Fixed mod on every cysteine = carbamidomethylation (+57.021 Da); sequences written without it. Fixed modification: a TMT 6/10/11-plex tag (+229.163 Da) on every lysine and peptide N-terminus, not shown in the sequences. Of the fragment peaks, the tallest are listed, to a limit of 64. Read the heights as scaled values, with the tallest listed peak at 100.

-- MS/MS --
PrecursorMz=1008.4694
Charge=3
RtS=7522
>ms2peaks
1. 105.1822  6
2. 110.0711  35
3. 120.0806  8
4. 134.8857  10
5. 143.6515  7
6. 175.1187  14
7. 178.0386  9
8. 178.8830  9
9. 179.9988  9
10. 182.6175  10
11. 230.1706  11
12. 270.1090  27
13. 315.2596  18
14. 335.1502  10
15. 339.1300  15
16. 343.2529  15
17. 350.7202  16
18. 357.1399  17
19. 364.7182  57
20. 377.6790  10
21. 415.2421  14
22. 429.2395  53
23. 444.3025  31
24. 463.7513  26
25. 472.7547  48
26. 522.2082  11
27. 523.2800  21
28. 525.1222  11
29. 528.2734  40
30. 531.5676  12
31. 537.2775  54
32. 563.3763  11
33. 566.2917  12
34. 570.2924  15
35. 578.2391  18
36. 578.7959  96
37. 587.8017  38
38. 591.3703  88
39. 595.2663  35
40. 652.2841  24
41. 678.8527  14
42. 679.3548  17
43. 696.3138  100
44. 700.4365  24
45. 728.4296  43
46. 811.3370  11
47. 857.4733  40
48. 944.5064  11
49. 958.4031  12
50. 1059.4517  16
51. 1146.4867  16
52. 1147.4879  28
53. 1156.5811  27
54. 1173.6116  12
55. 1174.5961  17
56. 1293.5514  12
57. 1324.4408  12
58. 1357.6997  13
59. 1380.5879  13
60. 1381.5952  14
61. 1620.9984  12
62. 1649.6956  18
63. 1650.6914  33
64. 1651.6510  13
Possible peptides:
- ITFHESETLSPGDSFSTFDTPYCR	99%
Elemental formula: C131[13C]4H196N31[15N]O45S; Calculated monoisotopic mass: 3022.3858 Da; Precursor mass error: +0.2 ppm; Explained intensity: 79%; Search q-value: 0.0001; Organism: Felis catus; Neutral mass: 3022.386 Da
Annotated peaks: immonium H (110.0711), immonium F (120.0806), y1 (175.1187), intact tag (230.1706), int(PGD) (270.1090), a1 (315.2596), y2 (335.1502), b1 (343.2529), int(SPGD) (357.1399), b4^2+ (364.7182), b5^2+ (429.2395), b2 (444.3025), b6-H2O^2+ (463.7513), b6^2+ (472.7547), b7-H2O^2+ (528.2734), b7^2+ (537.2775), a3 (563.3763), y4-NH3 (578.2391), b8-H2O^2+ (578.7959), b8^2+ (587.8017), b3 (591.3703), y4 (595.2663), b10-H2O^2+ (678.8527), b10-H2O^2+ 13C (679.3548), y5 (696.3138), a4 (700.4365), b4 (728.4296), y6 (811.3370), b5 (857.4733), b6 (944.5064), y7 (958.4031), y8 (1059.4517), y9 (1146.4867), b8-H2O (1156.5811), b8 (1174.5961), y10 (1293.5514), y11 (1380.5879), y11 13C (1381.5952), y14 (1649.6956), y14 13C (1650.6914)

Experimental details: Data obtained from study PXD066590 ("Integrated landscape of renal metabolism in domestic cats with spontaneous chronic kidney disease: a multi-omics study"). Organism: Felis catus. Experimental condition: material: kidney medulla. Digestion enzyme: trypsin. Recorded on Orbitrap Fusion Lumos.